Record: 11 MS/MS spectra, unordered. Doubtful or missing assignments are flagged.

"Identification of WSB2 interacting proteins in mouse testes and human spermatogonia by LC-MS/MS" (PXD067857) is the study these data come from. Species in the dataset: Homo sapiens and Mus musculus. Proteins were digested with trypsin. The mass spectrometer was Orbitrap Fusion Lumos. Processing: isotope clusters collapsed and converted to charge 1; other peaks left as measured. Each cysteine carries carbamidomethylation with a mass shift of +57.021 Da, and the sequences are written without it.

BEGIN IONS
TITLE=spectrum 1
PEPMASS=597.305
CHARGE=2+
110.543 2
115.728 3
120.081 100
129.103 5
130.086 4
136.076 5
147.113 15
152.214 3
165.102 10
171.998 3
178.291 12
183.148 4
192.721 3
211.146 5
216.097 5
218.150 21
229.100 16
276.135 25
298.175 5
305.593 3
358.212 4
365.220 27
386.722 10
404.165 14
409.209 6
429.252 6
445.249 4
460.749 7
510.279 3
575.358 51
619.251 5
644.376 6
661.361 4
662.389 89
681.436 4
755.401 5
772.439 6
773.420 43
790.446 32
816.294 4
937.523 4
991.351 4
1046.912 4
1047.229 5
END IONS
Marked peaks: no ion series assigned
Peptide call: no peptide assigned

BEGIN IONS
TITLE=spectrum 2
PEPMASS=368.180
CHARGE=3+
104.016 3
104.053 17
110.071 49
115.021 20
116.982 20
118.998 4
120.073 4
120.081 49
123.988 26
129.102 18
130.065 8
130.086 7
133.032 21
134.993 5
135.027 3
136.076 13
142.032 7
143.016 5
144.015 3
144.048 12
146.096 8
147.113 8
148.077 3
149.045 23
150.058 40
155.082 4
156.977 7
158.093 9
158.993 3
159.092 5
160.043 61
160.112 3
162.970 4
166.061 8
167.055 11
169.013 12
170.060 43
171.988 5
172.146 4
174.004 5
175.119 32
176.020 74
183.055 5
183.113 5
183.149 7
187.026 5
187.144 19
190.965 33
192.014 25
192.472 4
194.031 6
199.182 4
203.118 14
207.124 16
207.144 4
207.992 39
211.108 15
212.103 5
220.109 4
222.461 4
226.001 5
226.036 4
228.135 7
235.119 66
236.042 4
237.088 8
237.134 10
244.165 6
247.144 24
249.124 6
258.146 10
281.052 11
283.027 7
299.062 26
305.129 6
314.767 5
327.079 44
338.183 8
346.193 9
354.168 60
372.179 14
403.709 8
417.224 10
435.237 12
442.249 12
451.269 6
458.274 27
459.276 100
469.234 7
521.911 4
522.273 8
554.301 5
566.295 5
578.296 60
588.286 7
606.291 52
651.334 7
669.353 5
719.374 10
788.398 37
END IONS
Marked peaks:
b2+: 235.119
b3-H2O+: 354.168
a5+: 578.296
b5+: 606.291
F immonium: 120.081
H immonium: 110.071
y1+: 150.058
b7-H2O+: 788.398
M immonium: 104.053
a2+: 207.124
b3+: 372.179
internal-PHLS: 435.237
b6+: 719.374
b7++: 403.709
internal-HLS: 338.183
b5-H2O+: 588.286
b4+: 469.234
Peptide call: HPHPHLSFM
Confidence in the match: very high
Bonds covered: 7 of 8
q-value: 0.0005
Source protein: Kappa-casein (CSN3, P02668)
Stretches of unproven order: H1-P2

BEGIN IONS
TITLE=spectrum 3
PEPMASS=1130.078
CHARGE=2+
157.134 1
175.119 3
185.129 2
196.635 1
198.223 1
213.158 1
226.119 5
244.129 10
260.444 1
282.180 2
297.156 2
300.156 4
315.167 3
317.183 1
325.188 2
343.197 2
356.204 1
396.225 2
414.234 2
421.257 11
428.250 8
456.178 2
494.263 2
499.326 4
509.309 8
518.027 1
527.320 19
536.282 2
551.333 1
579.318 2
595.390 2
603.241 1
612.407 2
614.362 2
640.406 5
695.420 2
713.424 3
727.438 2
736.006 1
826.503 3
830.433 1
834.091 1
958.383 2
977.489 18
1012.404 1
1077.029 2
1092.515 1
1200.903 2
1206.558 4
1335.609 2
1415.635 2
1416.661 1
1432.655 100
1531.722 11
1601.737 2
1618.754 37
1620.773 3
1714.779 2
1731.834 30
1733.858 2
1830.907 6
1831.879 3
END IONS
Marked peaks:
y11+: 1432.655
y13+: 1618.754
y14+: 1731.834
b5+: 527.320
y7+: 977.489
y3+: 421.257
y12+: 1531.722
internal-DK: 244.129
b5-H2O+: 509.309
b4+: 428.250
y15+: 1830.907
b6+: 640.406
y9+: 1206.558
a5+: 499.326
b3+: 300.156
internal-ADK: 315.167
y1+: 175.119
b8+: 826.503
a6+: 612.407
b7+: 727.438
internal-DKV: 343.197
internal-ADKV: 414.234
y10+: 1335.609
y4+: 536.282
y13-NH3+: 1601.737
y11-NH3+: 1415.635
b2+: 185.129
internal-PENDF: 603.241
y8+: 1092.515
internal-VL: 213.158
a2+: 157.134
Peptide call: IADKVLSVPENDFFFDFVR picked at isotope +1
Confidence in the match: low
Close rivals: IADKVISVPENDFFFDFVR picked at isotope +1, low
Leucine and isoleucine cannot be told apart here.

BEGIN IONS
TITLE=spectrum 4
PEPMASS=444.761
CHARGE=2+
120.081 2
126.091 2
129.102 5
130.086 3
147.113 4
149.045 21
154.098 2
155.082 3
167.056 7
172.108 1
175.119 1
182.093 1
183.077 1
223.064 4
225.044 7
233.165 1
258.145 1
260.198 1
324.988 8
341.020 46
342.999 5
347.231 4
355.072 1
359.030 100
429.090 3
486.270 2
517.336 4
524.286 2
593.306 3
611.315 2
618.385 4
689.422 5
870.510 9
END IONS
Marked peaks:
y1-H2O+: 129.102
y6+: 689.422
y5+: 618.385
y1+: 147.113
y4+: 517.336
y3+: 347.231
y1-NH3+: 130.086
K(ac)-NH3 immonium: 126.091
b6-H2O+: 611.315
b5-H2O+: 524.286
y2+: 260.198
b2-H2O+: 182.093
a2+: 172.108
b2-NH3+: 183.077
Peptide call: QAATK[Acetyl]SLK
Confidence in the match: low

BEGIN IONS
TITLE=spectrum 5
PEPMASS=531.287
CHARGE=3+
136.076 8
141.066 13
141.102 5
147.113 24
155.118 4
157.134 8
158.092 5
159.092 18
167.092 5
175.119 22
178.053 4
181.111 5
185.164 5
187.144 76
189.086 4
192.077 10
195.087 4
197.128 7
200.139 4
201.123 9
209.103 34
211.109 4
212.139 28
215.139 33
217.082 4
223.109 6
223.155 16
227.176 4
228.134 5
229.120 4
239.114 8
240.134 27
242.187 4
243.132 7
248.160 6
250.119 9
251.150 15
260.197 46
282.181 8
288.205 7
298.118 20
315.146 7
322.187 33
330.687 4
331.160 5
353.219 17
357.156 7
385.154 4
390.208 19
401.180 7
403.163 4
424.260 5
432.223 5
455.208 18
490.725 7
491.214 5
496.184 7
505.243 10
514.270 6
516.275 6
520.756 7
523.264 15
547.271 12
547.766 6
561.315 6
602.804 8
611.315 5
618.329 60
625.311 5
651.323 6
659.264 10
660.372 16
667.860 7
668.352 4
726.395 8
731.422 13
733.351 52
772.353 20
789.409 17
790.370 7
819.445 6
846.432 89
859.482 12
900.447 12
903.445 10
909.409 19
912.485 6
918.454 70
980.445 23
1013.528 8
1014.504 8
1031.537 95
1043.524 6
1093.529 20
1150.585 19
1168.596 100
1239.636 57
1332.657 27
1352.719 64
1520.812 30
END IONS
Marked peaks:
y9+: 1168.596
y8+: 1031.537
y7+: 918.454
y11+: 1352.719
y10+: 1239.636
y2+: 260.197
internal-AH: 209.103
internal-LE-CO: 215.139
internal-LAH: 322.187
a3+: 212.139
b3+: 240.134
b12+: 1332.657
y1+: 147.113
y9-H2O+: 1150.585
y6+: 789.409
b4+: 353.219
internal-HL-CO: 223.155
y5+: 660.372
internal-HL: 251.150
b2+: 141.066
y7-H2O+: 900.447
internal-DL-CO: 201.123
y12++: 726.395
y8-H2O+: 1013.528
y8-NH3+: 1014.504
internal-LE: 243.132
internal-ERD: 401.180
y11-H2O++: 667.860
y8++: 516.275
b6+: 561.315
b10-H2O+: 1043.524
y10-H2O++: 611.315
b5+: 424.260
internal-AH-CO: 181.111
y2-H2O+: 242.187
y11-NH3++: 668.352
y5++: 330.687
internal-DL: 229.120
Peptide call: T[Dehydrated]GVLAHLEEERDLK
Confidence in the match: high
Bonds covered: 10 of 13
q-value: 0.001
Stretches of unproven order: T1-G2, E10-D12

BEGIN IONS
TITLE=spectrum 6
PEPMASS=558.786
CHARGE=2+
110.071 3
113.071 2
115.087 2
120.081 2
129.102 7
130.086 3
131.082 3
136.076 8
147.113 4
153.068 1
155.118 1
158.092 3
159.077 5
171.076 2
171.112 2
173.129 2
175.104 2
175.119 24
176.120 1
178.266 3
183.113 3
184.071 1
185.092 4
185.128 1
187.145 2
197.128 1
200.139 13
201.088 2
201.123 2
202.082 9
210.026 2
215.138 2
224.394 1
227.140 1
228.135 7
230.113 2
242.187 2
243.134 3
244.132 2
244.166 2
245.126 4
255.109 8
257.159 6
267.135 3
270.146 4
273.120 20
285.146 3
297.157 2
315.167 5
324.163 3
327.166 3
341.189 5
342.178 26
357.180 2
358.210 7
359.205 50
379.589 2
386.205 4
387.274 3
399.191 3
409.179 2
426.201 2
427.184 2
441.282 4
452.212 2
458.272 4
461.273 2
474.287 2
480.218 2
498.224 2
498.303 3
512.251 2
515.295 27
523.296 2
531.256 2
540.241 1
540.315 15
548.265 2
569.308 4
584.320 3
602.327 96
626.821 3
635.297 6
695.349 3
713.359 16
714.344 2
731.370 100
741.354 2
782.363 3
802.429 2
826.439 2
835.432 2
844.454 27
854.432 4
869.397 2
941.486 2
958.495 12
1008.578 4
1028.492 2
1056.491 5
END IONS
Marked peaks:
y7+: 731.370
y6+: 602.327
y3+: 359.205
y8+: 844.454
y5+: 515.295
y3-NH3+: 342.178
y1+: 175.119
b3+: 273.120
y7-H2O+: 713.359
internal-NL-CO: 200.139
y9+: 958.495
internal-SN: 202.082
b3-H2O+: 255.109
a4+: 358.210
internal-NL: 228.135
b2+: 159.077
internal-SNL: 315.167
internal-GVP[Oxidation]: 270.146
y4+: 458.272
a3+: 245.126
b4+: 386.205
internal-P[Oxidation]A: 185.092
a2+: 131.082
internal-LE: 243.134
y1-NH3+: 158.092
y6-H2O+: 584.320
internal-SNL-H2O: 297.157
y7-H2O++: 357.180
y7-NH3+: 714.344
b5-NH3+: 498.224
y8-H2O+: 826.439
internal-LE-CO: 215.138
internal-SGV: 244.132
internal-SN-H2O: 184.071
Peptide call: ASNLESGVP[Oxidation]AR
Confidence in the match: moderate

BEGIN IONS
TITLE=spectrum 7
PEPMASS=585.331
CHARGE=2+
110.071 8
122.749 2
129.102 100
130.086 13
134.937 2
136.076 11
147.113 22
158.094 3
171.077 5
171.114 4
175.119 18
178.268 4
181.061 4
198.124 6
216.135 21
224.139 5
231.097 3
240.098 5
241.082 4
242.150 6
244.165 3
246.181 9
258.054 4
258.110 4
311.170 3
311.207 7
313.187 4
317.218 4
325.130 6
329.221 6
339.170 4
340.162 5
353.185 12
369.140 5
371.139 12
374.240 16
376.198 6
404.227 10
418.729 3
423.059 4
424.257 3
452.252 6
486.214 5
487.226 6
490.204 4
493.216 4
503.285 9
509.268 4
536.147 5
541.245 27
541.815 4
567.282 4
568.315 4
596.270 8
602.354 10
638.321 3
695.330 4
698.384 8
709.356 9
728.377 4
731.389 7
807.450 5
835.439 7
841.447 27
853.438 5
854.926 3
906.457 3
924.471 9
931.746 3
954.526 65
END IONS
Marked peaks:
y1-H2O+: 129.102
y9+: 954.526
y8+: 841.447
y1+: 147.113
b2+: 216.135
y4+: 374.240
y1-NH3+: 130.086
internal-LQE[Dehydrated]: 353.185
y6+: 602.354
y2+: 246.181
y5+: 503.285
b9+: 924.471
b8-H2O+: 835.439
b3-H2O+: 311.207
internal-LQE[Dehydrated]V: 452.252
b3+: 329.221
b2-H2O+: 198.124
b8+: 853.438
internal-EGA-H2O: 240.098
y3+: 317.218
internal-EGA: 258.110
b5+: 568.315
y10++: 541.815
b9-H2O+: 906.457
Peptide call: SKLQE[Dehydrated]VEGAVK
Confidence in the match: moderate

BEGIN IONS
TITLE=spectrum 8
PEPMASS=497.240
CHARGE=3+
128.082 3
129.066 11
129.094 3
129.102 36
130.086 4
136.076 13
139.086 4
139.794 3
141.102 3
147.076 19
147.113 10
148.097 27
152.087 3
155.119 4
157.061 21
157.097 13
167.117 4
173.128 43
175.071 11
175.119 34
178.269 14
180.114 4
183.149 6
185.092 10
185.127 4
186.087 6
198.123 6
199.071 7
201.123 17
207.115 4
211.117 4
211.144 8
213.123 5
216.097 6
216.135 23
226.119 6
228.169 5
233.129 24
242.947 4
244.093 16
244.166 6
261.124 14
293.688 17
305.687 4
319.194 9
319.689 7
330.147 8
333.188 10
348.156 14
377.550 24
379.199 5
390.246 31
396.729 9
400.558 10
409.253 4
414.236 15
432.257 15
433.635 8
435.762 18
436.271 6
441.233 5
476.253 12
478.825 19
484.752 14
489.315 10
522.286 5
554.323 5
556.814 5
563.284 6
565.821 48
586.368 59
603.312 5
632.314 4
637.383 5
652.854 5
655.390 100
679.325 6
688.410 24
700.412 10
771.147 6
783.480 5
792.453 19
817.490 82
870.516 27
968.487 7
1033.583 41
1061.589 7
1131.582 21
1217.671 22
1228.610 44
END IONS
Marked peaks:
y6-H3PO4+: 655.390
y5+: 586.368
y10-H3PO4++: 565.821
y10+: 1228.610
y9-H3PO4+: 1033.583
y1+: 175.119
y3+: 390.246
y8-H3PO4+: 870.516
internal-PY-CO: 233.129
internal-SK: 216.135
y11-H3PO4+: 1217.671
b2-H2O+: 157.061
a2+: 147.076
y8-H3PO4++: 435.762
y5++: 293.688
b3-H2O+: 244.093
internal-PY: 261.124
internal-SPY: 348.156
y8++: 484.752
Y immonium: 136.076
internal-SP-CO: 157.097
internal-PYSK: 476.253
b2+: 175.071
y4+: 489.315
internal-SP: 185.092
internal-SPY-H2O: 330.147
y8+: 968.487
internal-SK-H2O: 198.123
y12-H3PO4++: 652.854
y7-H3PO4+: 783.480
internal-YSK: 379.199
y7++: 441.233
Peptide call: SSSPYSKS[Phospho]PVSKR
Confidence in the match: very high
Bonds covered: 8 of 12
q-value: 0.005
Stretches of unproven order: P4-Y5, K7-S8, S11-K12

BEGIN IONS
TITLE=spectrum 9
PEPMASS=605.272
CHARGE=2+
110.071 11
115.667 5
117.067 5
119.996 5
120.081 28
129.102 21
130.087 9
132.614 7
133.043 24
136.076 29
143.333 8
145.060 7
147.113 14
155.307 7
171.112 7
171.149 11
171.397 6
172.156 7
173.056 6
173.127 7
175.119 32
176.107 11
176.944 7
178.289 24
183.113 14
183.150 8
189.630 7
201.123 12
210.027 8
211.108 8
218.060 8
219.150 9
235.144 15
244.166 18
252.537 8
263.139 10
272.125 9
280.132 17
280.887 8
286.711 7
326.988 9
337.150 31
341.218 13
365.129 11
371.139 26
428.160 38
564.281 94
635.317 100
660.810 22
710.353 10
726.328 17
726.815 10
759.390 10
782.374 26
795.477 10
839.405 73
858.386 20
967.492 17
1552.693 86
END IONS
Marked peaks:
y5+: 635.317
y4+: 564.281
y7+: 839.405
b4+: 428.160
y1+: 175.119
Y immonium: 136.076
F immonium: 120.081
b3+: 371.139
C(cam) immonium: 133.043
a2+: 183.113
internal-CGF: 365.129
b2+: 211.108
internal-CG: 218.060
Peptide call: [Glu->pyro-Glu]-EVCGFAPYER
Confidence in the match: moderate

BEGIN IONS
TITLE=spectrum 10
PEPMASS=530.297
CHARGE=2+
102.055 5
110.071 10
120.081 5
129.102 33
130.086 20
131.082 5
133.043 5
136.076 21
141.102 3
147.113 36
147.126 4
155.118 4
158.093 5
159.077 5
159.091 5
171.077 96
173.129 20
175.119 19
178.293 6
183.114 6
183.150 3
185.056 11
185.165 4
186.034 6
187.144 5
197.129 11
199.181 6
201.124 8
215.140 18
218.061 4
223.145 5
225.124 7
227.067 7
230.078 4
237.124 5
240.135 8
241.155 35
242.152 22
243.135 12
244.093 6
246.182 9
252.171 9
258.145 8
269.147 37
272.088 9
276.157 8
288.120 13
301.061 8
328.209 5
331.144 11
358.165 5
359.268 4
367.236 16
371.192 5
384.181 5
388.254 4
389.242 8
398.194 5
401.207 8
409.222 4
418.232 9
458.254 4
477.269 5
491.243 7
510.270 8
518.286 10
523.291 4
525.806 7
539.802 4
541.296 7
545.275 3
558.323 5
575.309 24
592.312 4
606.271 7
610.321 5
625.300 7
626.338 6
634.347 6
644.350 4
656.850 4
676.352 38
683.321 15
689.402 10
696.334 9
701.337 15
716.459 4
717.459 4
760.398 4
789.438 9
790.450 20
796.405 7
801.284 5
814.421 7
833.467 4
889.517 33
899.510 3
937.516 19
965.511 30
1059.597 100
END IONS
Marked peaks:
b2+: 171.077
y1+: 147.113
y8+: 889.517
y1-H2O+: 129.102
y1-NH3+: 130.086
y6+: 689.402
y2+: 246.182
b8-H2O+: 796.405
b8+: 814.421
C(cam) immonium: 133.043
b4+: 371.192
Peptide call: TS[Dehydrated]SLLACVVK
Confidence in the match: very low
Close rivals: T[Dehydrated]SSLLACVVK, very low
The peaks do not settle the modification site.

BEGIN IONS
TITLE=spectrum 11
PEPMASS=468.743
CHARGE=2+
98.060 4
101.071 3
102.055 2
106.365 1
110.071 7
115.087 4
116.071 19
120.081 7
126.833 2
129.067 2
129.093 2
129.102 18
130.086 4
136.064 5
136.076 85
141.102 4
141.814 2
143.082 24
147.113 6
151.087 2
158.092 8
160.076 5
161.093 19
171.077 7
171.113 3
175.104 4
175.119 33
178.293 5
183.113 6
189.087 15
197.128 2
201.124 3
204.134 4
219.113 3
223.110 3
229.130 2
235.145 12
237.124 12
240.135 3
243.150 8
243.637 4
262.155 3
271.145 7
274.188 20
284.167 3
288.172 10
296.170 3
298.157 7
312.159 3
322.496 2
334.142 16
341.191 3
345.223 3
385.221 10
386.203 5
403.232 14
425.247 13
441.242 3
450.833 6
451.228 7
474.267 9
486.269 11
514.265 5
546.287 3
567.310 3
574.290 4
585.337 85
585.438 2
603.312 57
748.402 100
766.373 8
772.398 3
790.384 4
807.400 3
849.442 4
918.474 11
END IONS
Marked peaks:
y6+: 748.402
y5+: 585.337
Y immonium: 136.076
y1+: 175.119
y2+: 274.188
a2+: 161.093
b3-H2O+: 334.142
b2+: 189.087
y3+: 403.232
y4+: 486.269
y3-H2O+: 385.221
y1-NH3+: 158.092
b2-H2O+: 171.077
internal-VT[Dehydrated]: 183.113
y3-NH3+: 386.203
y4++: 243.637
y7+: 849.442
y5-H2O++: 284.167
internal-VT[Dehydrated]E: 312.159
E immonium: 102.055
Peptide call: STYVT[Dehydrated]EVR
Confidence in the match: high
Bonds covered: 7 of 7
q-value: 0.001
Source protein: Kinectin (KTN1, Q86UP2)
Stretches of unproven order: none